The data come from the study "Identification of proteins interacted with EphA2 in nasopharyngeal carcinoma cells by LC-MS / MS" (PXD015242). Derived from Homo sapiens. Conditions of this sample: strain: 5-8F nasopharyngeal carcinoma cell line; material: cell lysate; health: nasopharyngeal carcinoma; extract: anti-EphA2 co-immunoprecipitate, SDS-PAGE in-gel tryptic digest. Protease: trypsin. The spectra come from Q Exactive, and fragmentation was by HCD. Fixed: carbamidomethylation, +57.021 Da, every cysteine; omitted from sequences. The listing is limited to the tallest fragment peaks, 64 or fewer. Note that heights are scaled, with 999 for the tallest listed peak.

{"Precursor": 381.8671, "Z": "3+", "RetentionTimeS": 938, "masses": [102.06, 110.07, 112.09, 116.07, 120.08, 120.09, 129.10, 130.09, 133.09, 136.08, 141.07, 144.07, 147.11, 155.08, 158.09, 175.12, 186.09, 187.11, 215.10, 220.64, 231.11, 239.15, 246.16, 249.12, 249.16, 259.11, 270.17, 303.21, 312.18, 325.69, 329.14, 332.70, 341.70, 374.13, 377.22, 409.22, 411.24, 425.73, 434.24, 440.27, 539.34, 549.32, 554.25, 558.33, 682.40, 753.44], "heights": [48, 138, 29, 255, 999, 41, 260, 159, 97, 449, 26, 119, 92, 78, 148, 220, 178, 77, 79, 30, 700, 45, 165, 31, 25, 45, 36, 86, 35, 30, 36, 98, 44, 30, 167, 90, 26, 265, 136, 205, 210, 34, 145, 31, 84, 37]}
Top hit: EFNAE(+14.02)VHRK, probability 90%
Calculated monoisotopic mass: 1142.5833 Da; Matched intensity: 53%; Backbone bonds with an ion: 7 of 8; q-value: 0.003; Protein match: Large ribosomal subunit protein uL18 (RPL5, P46777); Measured neutral mass: 1142.579 Da; Residues whose order the peaks leave open: E1-F2
Assigned peaks: 147.11 (y(1)) | 303.21 (y(2)) | 440.27 (y(3)) | 220.64 (y(3)^2+) | 539.34 (y(4)) | 270.17 (y(4)^2+) | 682.40 (y(5)) | 341.70 (y(5)^2+) | 753.44 (y(6)) | 377.22 (y(6)^2+) | 434.24 (y(7)^2+) | 129.10 (y(1)-18) | 130.09 (y(1)-17) | 332.70 (y(5)-18^2+) | 425.73 (y(7)-17^2+) | 259.11 (b(2)-18) | 102.06 (a(1)) | 249.12 (a(2)) | 187.11 (int AE(+14.02)-28) | 215.10 (int AE(+14.02)) | 110.07 (imm H) | 112.09 (imm R-17) | 120.08 (imm F)